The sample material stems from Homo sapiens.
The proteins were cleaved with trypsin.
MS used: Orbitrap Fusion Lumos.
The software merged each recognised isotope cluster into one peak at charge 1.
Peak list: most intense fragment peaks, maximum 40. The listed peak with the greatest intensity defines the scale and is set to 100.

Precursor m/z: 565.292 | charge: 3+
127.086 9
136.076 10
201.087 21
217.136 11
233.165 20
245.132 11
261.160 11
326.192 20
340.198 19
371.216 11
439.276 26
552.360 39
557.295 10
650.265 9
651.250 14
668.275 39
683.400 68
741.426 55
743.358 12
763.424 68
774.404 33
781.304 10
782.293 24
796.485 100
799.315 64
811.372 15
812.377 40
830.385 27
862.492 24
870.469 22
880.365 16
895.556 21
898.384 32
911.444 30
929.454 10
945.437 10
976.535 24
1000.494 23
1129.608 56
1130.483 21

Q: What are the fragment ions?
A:
326.192  y3
439.276  y4
552.360  y5
683.400  y6
796.485  y7
895.556  y8
668.275  b6
799.315  b7
898.384  b8
774.404  y14-H2O++
650.265  b6-H2O
651.250  b6-NH3
781.304  b7-H2O
782.293  b7-NH3
880.365  b8-H2O
217.136  internal-IM-CO
245.132  internal-IM

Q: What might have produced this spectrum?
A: QHSNSNMVIMLIGNK[+8.0142]
Certainty: confident, 99%